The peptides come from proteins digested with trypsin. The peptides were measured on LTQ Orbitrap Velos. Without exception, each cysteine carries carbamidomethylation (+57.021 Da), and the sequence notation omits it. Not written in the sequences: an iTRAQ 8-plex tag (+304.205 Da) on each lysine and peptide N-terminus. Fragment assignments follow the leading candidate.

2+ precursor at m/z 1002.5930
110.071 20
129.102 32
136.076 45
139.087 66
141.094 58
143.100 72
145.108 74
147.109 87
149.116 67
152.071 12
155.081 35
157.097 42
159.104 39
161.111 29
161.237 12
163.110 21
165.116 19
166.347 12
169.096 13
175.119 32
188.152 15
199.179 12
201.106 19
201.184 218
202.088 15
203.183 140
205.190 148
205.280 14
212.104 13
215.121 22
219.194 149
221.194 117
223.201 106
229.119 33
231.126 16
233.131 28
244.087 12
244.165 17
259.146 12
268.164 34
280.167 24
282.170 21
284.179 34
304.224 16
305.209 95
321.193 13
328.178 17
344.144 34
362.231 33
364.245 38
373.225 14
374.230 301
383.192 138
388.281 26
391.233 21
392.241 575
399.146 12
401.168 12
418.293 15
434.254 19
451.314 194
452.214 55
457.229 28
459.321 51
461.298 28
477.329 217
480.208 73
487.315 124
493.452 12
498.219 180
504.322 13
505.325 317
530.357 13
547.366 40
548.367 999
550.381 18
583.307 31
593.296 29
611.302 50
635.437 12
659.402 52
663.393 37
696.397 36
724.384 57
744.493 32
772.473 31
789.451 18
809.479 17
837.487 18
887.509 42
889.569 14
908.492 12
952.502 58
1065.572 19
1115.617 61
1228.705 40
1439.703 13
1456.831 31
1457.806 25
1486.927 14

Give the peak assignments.
451.31: y_1 +K | 548.37: y_2 +P | 663.39: y_3 +D | 889.57: y_5 +LL | 392.24: b_1 +S | 505.33: b_2 +L | 659.40: b_4 +PG | 772.47: b_5 +L | 887.51: b_6 +D | 1115.62: b_8 +DL | 1228.71: b_9 +L | 530.36: y_2-H2O | 487.32: b_2-H2O | 364.25: a_1 | 477.33: a_2 | 155.08: PG internal | 229.12: LD internal | 268.16: LPG internal | 344.14: LDD internal | 383.19: PGLD internal | 457.23: LDDL internal | 498.22: PGLDD internal | 611.30: PGLDDL internal | 305.21: cleaved tag

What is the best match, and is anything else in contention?
1) SLPGLDDLLLDPK, confident

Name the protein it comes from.
phosphoenolpyruvate carboxykinase (ATP) (ptpepck, F1SXA3), residues 558 to 570.

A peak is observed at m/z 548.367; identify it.
m/z 548.367, ion y_2, the last 2 residues (PK), charge 1+.

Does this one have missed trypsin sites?
The peptide contains none.